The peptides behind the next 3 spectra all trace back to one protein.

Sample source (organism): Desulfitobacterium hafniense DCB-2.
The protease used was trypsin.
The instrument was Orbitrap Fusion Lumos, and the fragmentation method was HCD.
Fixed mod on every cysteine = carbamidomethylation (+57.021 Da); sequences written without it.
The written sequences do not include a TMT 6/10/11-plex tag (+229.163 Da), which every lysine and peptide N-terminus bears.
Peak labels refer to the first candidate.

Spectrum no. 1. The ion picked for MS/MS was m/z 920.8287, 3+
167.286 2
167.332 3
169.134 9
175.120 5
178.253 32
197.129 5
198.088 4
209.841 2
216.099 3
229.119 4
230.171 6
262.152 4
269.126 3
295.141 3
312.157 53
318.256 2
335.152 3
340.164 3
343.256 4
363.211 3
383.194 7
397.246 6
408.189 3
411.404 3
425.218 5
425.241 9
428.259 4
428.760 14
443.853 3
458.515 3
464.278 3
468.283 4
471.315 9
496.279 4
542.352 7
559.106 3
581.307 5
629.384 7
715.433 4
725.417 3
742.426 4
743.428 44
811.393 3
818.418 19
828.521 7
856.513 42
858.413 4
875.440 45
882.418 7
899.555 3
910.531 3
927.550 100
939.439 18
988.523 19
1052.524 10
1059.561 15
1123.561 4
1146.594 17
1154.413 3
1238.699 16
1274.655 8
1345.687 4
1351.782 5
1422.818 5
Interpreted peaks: {"927.550": "b7", "312.157": "internal-PVD", "875.440": "y9-CH4SO", "743.428": "b5", "856.513": "b6", "988.523": "y10-CH4SO", "818.418": "y8-CH4SO", "939.439": "y9", "1146.594": "y12-CH4SO", "1238.699": "b10", "1059.561": "y11-CH4SO", "1052.524": "y10", "471.315": "b2", "425.241": "internal-PVDL", "169.134": "internal-PV-CO", "1274.655": "y13-CH4SO", "629.384": "b4", "882.418": "y8", "383.194": "internal-APVD", "828.521": "a6", "542.352": "b3", "230.171": "cleaved tag", "425.218": "y3", "175.120": "y1", "581.307": "y5", "1351.782": "b11", "1422.818": "b12", "197.129": "internal-PV", "262.152": "y2", "715.433": "a5", "229.119": "internal-DL", "343.256": "b1", "1123.561": "y11", "198.088": "internal-QS-H2O", "1345.687": "y14-CH4SO", "496.279": "internal-PVDLA", "725.417": "b5-H2O", "910.531": "b7-NH3", "408.189": "y3-NH3", "899.555": "a7", "216.099": "internal-QS"}
Sequence: LQASNIAPVDLAQSAIGPGM(+15.99)GVYSR
Match probability: 99%

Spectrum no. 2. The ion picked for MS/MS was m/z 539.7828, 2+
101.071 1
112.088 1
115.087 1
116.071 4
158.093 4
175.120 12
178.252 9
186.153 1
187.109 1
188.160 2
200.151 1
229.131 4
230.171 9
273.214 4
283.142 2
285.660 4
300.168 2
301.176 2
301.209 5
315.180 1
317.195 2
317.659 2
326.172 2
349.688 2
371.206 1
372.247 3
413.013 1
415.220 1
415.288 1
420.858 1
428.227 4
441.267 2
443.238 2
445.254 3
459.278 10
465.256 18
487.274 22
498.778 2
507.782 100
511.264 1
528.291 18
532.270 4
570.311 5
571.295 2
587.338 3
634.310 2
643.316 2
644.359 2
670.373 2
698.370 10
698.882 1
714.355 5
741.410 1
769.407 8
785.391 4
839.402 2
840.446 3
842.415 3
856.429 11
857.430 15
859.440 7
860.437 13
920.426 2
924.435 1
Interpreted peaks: {"507.782": "precursor-CH4SO++", "487.274": "b3", "528.291": "y5-CH4SO", "175.120": "y1", "459.278": "a3", "698.370": "b5-CH4SO", "230.171": "cleaved tag", "769.407": "b6-CH4SO", "714.355": "y7-CH4SO", "301.209": "b1", "570.311": "b4-CH4SO", "158.093": "y1-NH3", "428.227": "y4-NH3", "229.131": "y2-NH3", "273.214": "a1", "372.247": "b2", "840.446": "b7-CH4SO", "445.254": "y4", "300.168": "y3-NH3", "634.310": "b4", "643.316": "y6-CH4SO", "317.195": "y3", "101.071": "Imm-Q", "112.088": "Imm-R-NH3"}
Sequence: AADM(+15.99)QAAR
Match probability: 99%

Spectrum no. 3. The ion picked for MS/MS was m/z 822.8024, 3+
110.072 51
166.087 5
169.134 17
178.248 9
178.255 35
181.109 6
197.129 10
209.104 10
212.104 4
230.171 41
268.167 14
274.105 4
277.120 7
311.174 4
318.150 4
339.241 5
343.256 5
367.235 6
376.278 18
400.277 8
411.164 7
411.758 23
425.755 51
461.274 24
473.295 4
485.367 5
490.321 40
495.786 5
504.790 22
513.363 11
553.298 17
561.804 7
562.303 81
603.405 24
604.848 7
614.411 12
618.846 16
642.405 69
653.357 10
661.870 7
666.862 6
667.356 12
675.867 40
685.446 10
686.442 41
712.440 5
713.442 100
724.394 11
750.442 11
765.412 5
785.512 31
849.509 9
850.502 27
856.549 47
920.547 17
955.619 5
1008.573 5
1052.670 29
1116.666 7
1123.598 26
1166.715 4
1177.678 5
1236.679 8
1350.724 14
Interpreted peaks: {"713.442": "b5", "562.303": "b9++", "642.405": "b4", "110.072": "Imm-H", "425.755": "b6++", "856.549": "y6-CH4SO", "230.171": "cleaved tag", "686.442": "y4-CH4SO", "675.867": "b11++", "490.321": "y2", "785.512": "y5-CH4SO", "1052.670": "y8-CH4SO", "850.502": "b6", "1123.598": "b9", "461.274": "b7++", "603.405": "y3", "504.790": "b8++", "376.278": "y1", "920.547": "y6", "553.298": "b9-H2O++", "169.134": "internal-PV-CO", "618.846": "b10++", "1350.724": "b11", "268.167": "internal-PVA", "667.356": "b11-NH3++", "614.411": "a4", "750.442": "y4", "513.363": "b3", "724.394": "b12++", "685.446": "a5", "209.104": "internal-AH", "197.129": "internal-PV", "849.509": "y5", "1236.679": "b10", "400.277": "b2", "1116.666": "y8", "411.164": "internal-HASD", "666.862": "b11-H2O++", "367.235": "internal-PVAV", "181.109": "internal-AH-CO", "1008.573": "b8", "343.256": "b1", "495.786": "b8-H2O++", "955.619": "y7-CH4SO", "485.367": "a3", "765.412": "b13-NH3++", "1166.715": "y9-CH4SO", "318.150": "internal-AVM(+15.99)", "473.295": "y2-NH3", "311.174": "internal-NPV", "212.104": "internal-NP", "274.105": "internal-ASD"}
Sequence: LGLEAHASDLNPVAVM(+15.99)INK
Match probability: 99%

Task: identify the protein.
DUF1156 domain-containing protein (Dhaf_0638, B8FV57).

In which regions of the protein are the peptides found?
LGLEAHASDLNPVAVMINK (133-151), LQASNIAPVDLAQSAIGPGMGVYSR (687-711), AADMQAAR (888-895).

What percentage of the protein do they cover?
52 of 906 residues covered (6%).